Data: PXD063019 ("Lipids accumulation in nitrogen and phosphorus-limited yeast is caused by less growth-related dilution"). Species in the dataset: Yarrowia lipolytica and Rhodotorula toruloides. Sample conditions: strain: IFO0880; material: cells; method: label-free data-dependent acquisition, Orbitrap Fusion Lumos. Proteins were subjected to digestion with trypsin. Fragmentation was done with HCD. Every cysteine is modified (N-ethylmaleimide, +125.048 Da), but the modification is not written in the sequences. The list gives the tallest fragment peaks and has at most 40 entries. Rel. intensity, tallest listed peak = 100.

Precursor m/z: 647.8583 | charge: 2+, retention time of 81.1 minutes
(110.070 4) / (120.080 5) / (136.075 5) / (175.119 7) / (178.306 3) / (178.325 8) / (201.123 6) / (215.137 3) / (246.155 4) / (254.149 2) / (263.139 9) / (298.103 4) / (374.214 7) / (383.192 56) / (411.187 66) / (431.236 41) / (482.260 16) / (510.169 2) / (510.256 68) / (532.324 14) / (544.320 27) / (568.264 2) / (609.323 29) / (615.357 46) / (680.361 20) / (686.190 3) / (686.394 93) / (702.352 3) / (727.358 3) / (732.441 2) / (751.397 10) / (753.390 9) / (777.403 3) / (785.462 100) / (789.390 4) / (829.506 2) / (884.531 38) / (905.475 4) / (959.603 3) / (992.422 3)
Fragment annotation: y1 +R = 175.12, y2 +A = 246.16, y3 +Q = 374.21, y4 +G = 431.24, y5 +I = 544.32, y6 +A = 615.36, y7 +A = 686.39, y8 +V = 785.46, y9 +V = 884.53, b3 +(pyro)-QAD = 298.10, b4 +I = 411.19, b5 +V = 510.26, b6 +V = 609.32, b7 +A = 680.36, b8 +A = 751.40, a4 = 383.19, a5 = 482.26
First choice: (pyro)-QADIVVAAIGQAR [99%]
Modifications: cyclisation to pyroglutamate on the N-terminus
Calculated monoisotopic mass: 1293.7041 Da
Error: -1.6 ppm
Matched intensity: 86%
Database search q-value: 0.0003
Precursor neutral mass: 1293.702 Da